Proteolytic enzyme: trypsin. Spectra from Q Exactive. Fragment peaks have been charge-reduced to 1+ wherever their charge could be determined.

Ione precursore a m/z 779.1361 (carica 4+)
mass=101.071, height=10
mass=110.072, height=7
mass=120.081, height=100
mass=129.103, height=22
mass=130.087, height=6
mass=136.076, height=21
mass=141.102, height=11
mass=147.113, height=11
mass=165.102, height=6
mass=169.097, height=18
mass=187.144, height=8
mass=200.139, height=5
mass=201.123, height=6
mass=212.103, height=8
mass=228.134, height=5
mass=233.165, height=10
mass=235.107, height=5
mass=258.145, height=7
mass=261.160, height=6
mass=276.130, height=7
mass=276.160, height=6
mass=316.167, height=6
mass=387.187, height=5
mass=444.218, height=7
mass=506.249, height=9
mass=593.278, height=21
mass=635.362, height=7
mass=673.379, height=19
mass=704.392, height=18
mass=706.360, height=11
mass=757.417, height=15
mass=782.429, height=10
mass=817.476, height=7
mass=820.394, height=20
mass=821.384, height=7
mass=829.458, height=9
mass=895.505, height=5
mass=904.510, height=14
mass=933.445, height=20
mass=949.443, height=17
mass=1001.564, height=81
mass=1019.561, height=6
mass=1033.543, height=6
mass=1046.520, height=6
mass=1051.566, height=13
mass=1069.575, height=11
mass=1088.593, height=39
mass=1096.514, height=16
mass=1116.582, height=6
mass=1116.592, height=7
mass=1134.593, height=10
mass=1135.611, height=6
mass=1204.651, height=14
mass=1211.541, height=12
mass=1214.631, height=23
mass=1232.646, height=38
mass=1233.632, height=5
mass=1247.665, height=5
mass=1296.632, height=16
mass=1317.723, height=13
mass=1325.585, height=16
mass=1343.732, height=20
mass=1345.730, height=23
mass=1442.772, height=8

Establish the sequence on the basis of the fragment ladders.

For precursor m/z 779.1361 and charge 4+: neutral mass 3112.515 Da.

Beginning at water plus a proton (19.018), read the y ions from the C-terminus:
y1 147.113: +128.095 = K
y2 276.160: +129.047 = E
y4 506.249: +230.089 = tentatively E + T, or M + V, order unknown
y5 593.278: +87.029 = S
y6 706.360: +113.082 = L/I
y7 820.394: +114.034 = N
y8 949.443: +129.049 = E
y9 1096.514: +147.071 = F
y10 1211.541: +115.027 = D
y11 1325.585: +114.044 = N
Subtracting the last y ion from MH+: 1787.94 = an unread stretch

The b-ion series, read from the N-terminus, with a start of 1.007 (one proton):
b? 635.362: +634.355 = an unread stretch
b? 782.429: +147.067 = F
b? 895.505: +113.076 = L/I
b? 1069.575: +174.070 = maybe S + S
b? 1232.646: +163.071 = Y
b? 1345.730: +113.084 = L/I
b? 1442.772: +97.042 = P

Across the two ladders, b 1442.772 to the complement of y 1325.585: 346.17 = an unread stretch

The steps fix <634.355>FL<174.070>YLP<346.17>NDFENLS<230.089>EK, where a mass stands for residues that they leave open. Mass does not tell L from I, so L stands for either.

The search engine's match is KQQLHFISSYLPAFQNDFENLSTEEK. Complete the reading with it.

634.355 = KQQLH (calculated 634.355)
174.070 = SS (calculated 174.064)
346.17 = AFQ (calculated 346.164)
230.089 = TE (calculated 230.090)
Calculated mass 3112.514 Da; observed 3112.515 Da.

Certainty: 99%
Labelled peaks: 120.08 -> b2-H2O(2+), 1232.65 -> b10, 1214.63 -> b10-H2O, 1345.73 -> b11, 129.10 -> y1-H2O, 593.28 -> y5, 136.08 -> imm(Y), 820.39 -> y7, 673.38 -> b11(2+), 169.10 -> internal-PA, 949.44 -> y8, 1096.51 -> y9, 1325.59 -> y11, 757.42 -> b13(2+), 1204.65 -> a10, 1051.57 -> b9-H2O, 1317.72 -> a11, 1211.54 -> y10, 706.36 -> y6, 1069.58 -> b9, 141.10 -> internal-PA-CO, 147.11 -> y1, 782.43 -> b6, 101.07 -> imm(Q), 233.17 -> internal-FI-CO, 506.25 -> y4, 1442.77 -> b12, 635.36 -> b5, 110.07 -> imm(H), 258.15 -> y2-H2O, 316.17 -> internal-PAF, 276.16 -> y2, 261.16 -> internal-FI, 130.09 -> y1-NH3, 201.12 -> internal-IS, 387.19 -> y3-H2O, 200.14 -> internal-NL-CO, 228.13 -> internal-NL, 895.51 -> b7